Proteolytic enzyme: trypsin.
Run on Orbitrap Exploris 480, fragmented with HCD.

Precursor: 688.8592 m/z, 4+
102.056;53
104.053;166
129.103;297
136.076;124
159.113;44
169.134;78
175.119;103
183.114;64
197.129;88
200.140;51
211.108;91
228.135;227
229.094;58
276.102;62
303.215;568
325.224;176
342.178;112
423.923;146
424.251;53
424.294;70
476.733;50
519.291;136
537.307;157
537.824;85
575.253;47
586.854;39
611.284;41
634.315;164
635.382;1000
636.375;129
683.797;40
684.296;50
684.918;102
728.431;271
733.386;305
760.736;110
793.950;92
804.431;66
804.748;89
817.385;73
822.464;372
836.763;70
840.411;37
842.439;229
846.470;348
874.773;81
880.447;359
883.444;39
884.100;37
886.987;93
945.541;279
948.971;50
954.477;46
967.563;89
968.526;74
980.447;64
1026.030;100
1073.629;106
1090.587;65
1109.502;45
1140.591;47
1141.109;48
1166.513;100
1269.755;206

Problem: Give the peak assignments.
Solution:
175.119,y1 +R
303.215,y2 +K
519.291,y4 +TD
634.315,y5 +D
733.386,y6 +V
846.470,y7 +I
945.541,y8 +V
1073.629,y9 +K
586.854,y10^2 +V
1269.755,y11 +P
635.382,y11^2
423.923,y11^3
684.918,y12^2 +V
728.431,y13^2 +S
793.950,y14^2 +M
822.464,y15^2 +G
886.987,y16^2 +E
968.526,y17^2 +Y
1026.030,y18^2 +D
1140.591,y20^2 +TK
760.736,y20^3
842.439,y22^3 +NM
880.447,y23^3 +N
228.135,b2 +IN
342.178,b3 +N
817.385,b7
980.447,b8 +Y
1109.502,b9 +E
1166.513,b10 +G
211.108,b2-NH3
575.253,b10-NH3^2
683.797,b12-H2O^2
200.140,a2
169.134,int(VP-CO)
197.129,int(VP)
229.094,int(NN)
276.102,int(GMS)
325.224,int(PVK)
424.294,int(VPVK)
102.056,immonium E
104.053,immonium M
136.076,immonium Y
684.296,b12-H2O^2 isotope

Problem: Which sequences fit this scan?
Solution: INNMTKDYEGMSVPVKVIVDTDKR (confident)

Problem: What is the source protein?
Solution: Large ribosomal subunit protein uL11 (rpl11, P62445, Methanococcus maripaludis), residues 39 to 62.

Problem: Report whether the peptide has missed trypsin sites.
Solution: n = 3; after K6, K16 and K23.